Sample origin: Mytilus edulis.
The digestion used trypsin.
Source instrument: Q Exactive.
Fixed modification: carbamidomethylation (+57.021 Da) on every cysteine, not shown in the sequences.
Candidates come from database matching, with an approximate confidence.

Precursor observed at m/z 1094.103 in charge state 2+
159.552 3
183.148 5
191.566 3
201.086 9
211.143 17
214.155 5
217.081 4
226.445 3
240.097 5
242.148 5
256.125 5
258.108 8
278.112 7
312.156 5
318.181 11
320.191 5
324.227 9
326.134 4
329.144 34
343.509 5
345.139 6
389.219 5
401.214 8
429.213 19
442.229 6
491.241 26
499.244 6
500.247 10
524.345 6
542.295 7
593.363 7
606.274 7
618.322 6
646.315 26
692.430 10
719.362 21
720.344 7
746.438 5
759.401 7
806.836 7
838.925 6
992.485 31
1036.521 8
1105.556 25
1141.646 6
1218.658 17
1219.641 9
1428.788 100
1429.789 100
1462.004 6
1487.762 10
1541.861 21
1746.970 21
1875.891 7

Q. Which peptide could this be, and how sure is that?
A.
* AEQLGFLPIILSSVLDGEASK	99%

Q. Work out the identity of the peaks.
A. y14+ isotope (1429.789), y14+ (1428.788), b3+ (329.144), y10+ (992.485), y5+ (491.241), b6+ (646.315), y11+ (1105.556), y15+ (1541.861), y7+ (719.362), int LP (211.143), y12+ (1218.658), int LGF (318.181), int LPI (324.227), b2+ (201.086), int EQ (258.108), b7+ (759.401), y6+ (606.274), b5+ (499.244), a6+ (618.322), int PIILS (524.345), b4+ (442.229), int GEAS (345.139), int QL (242.148), int LP-CO (183.148), int EQ-H2O (240.097), int QL-CO (214.155)

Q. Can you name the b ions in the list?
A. b2, b3, b4, b5, b6 and b7.